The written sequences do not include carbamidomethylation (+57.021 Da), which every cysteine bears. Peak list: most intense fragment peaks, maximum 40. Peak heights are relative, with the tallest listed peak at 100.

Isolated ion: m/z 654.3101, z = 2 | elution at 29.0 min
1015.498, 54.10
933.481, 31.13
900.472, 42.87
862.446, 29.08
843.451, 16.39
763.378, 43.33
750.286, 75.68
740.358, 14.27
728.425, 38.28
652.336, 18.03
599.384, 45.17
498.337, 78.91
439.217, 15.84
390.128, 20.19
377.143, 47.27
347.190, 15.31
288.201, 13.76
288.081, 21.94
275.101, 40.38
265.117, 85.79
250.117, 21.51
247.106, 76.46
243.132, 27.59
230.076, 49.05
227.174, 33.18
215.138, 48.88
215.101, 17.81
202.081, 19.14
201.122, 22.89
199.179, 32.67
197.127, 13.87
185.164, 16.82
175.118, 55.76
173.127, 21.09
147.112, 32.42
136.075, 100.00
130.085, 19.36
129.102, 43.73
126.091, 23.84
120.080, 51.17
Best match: EYDGDETPIIR
Est. probability: 0.99
Calculated monoisotopic mass: 1306.6041 Da; Precursor error: +1.2 ppm; Cleavages seen: 8 of 10; Stretches of unproven order: E1-Y2, P8-I9
Labelled peaks:
1015.498, 54.10 "y9"
933.481, 31.13 "unknown"
900.472, 42.87 "y8"
862.446, 29.08 "unknown"
843.451, 16.39 "y7"
763.378, 43.33 "unknown"
750.286, 75.68 "unknown"
740.358, 14.27 "unknown"
728.425, 38.28 "y6"
652.336, 18.03 "unknown"
599.384, 45.17 "y5"
498.337, 78.91 "y4"
439.217, 15.84 "unknown"
390.128, 20.19 "b3-H2O"
377.143, 47.27 "unknown"
347.190, 15.31 "unknown"
288.201, 13.76 "y2"
288.081, 21.94 "int(DGD)"
275.101, 40.38 "b2-H2O"
265.117, 85.79 "a2"
250.117, 21.51 "unknown"
247.106, 76.46 "unknown"
243.132, 27.59 "unknown"
230.076, 49.05 "unknown"
227.174, 33.18 "int(II)"
215.138, 48.88 "unknown"
215.101, 17.81 "unknown"
202.081, 19.14 "unknown"
201.122, 22.89 "unknown"
199.179, 32.67 "int(II-CO)"
197.127, 13.87 "unknown"
185.164, 16.82 "unknown"
175.118, 55.76 "y1"
173.127, 21.09 "unknown"
147.112, 32.42 "unknown"
136.075, 100.00 "imm. Y"
130.085, 19.36 "unknown"
129.102, 43.73 "unknown"
126.091, 23.84 "unknown"
120.080, 51.17 "unknown"

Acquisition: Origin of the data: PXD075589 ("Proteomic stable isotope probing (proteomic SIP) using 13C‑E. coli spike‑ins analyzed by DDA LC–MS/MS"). Recorded for this sample: organism: mouse gut microbiome with Escherichia coli spike-in; material: feces peptides spiked with E. coli peptides; treatment: 13C-labeled E. coli peptide spike-in; dose: 50 atom% 13C. Digested with trypsin. Instrument: Orbitrap Fusion (fragmentation by HCD).